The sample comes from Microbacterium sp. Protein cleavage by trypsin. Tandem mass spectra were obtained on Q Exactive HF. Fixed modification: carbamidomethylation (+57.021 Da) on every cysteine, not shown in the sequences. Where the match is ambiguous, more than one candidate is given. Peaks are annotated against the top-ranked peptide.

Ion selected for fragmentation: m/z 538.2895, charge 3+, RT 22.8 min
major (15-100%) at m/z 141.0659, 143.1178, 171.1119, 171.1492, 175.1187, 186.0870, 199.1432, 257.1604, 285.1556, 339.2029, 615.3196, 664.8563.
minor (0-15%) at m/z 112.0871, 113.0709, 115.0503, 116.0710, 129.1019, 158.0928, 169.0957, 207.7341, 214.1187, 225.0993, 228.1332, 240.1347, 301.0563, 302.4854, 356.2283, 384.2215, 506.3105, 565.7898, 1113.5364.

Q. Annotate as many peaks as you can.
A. 186.0870 b_3 | 175.1187 y_1 | 257.1604 a_4 | 285.1556 b_4 | 171.1492 internal VV-CO | 143.1178 internal AV-CO | 664.8563 y_11(2+) | 199.1432 internal VV | 171.1119 internal AV | 615.3196 y_10(2+) | 115.0503 b_2 | 356.2283 a_5 | 506.3105 y_4 | 225.0993 internal SH | 158.0928 a_3 | 384.2215 b_5 | 228.1332 internal GAV | 1113.5364 y_9-NH3 | 565.7898 y_9(2+) | 112.0871 immonium R-NH3

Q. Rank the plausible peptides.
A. GGAVVVSHDREFLAR
Assignment confidence: 0.99
Lower-ranked matches: none

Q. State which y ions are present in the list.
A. y1, y4, y9, y10 and y11.

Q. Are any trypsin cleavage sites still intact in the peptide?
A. The enzyme failed to cut after R10, giving a count of 1.